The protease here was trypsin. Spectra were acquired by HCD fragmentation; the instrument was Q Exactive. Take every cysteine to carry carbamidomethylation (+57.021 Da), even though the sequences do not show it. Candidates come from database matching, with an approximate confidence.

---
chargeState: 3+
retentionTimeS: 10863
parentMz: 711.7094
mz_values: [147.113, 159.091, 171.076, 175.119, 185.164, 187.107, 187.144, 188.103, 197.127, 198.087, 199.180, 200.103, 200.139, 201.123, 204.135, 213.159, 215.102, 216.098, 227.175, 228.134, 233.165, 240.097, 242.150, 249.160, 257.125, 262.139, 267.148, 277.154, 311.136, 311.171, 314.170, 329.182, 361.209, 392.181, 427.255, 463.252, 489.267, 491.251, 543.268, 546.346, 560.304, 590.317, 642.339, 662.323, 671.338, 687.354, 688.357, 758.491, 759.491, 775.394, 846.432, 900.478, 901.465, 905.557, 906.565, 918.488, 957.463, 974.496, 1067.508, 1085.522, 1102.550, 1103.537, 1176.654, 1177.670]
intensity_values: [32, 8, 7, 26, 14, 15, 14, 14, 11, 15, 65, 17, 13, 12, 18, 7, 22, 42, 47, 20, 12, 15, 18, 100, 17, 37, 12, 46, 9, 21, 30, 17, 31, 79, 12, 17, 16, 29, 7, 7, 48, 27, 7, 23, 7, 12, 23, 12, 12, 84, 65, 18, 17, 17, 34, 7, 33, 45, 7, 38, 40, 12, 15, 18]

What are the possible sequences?
YLDVVLNTLQQASQAQVDK
Certainty: high
Runners-up: none

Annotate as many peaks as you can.
147.113 [y1]; 185.164 [int VL-CO]; 187.107 [int DV-CO]; 188.103 [int NT-CO]; 198.087 [int NT-H2O]; 200.103 [int QA]; 200.139 [int LN-CO]; 213.159 [int VL]; 215.102 [int DV]; 216.098 [int NT]; 228.134 [int LN]; 242.150 [int LQ]; 249.160 [a2]; 257.125 [int QQ]; 262.139 [y2]; 277.154 [b2]; 311.171 [int LNT-H2O]; 314.170 [int DVV]; 329.182 [int LNT]; 361.209 [y3]; 392.181 [b3]; 427.255 [int LDVV]; 463.252 [a4]; 489.267 [y4]; 491.251 [b4]; 560.304 [y5]; 590.317 [b5]; 671.338 [y6-NH3]; 688.357 [y6]; 775.394 [y7]; 846.432 [y8]; 900.478 [b8-H2O]; 901.465 [b8-NH3]; 918.488 [b8]; 957.463 [y9-NH3]; 974.496 [y9]; 1085.522 [y10-NH3]; 1102.550 [y10]

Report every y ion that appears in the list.
y1, y2, y3, y4, y5, y6, y7, y8, y9 and y10.

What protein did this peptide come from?
Karyopherin subunit beta 1 (KPNB1, H0YYY8), residues 731 to 749.

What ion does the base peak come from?
You are looking at a2 at m/z 249.160, which corresponds to the first 2 residues (YL), charge 1+, minus CO.

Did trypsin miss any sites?
Missed sites: 0.